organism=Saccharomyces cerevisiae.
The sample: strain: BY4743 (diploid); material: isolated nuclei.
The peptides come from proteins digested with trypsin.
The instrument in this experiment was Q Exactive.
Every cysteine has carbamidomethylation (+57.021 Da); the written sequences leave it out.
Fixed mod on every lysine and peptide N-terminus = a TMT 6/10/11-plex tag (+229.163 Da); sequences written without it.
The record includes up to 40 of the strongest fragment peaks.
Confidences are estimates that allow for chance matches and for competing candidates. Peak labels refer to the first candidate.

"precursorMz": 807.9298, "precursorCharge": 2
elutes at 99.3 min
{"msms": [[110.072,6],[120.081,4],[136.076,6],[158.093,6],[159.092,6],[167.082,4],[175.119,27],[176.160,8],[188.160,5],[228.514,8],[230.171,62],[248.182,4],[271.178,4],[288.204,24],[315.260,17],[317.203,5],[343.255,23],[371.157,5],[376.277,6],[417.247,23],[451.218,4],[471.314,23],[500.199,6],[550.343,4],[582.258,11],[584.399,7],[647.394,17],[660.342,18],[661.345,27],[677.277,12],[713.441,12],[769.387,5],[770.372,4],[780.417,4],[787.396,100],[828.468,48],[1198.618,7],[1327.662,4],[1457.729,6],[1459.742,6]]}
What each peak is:
  175.119 y1 +R
  288.204 y2 +L
  417.247 y3 +E
  787.396 y7
  343.255 b1 +L
  471.314 b2 +Q
  584.399 b3 +I
  713.441 b4 +E
  828.468 b5 +D
  1198.618 b9
  1327.662 b10 +E
  158.093 y1-NH3
  271.178 y2-NH3
  769.387 y7-H2O
  770.372 y7-NH3
  315.260 a1
  371.157 int. DPSA
  500.199 int. PSADE
  230.171 intact tag
Ranking: {"LQIEDPSADELR": "99%"}
Modified residues: only the fixed ones; Calculated monoisotopic mass: 1613.8464 Da; Bonds covered: 8 of 11; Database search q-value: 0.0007; Precursor neutral mass: 1613.845 Da; Specificity: one end was not made by the enzyme; Order not shown by the fragments: P6-D9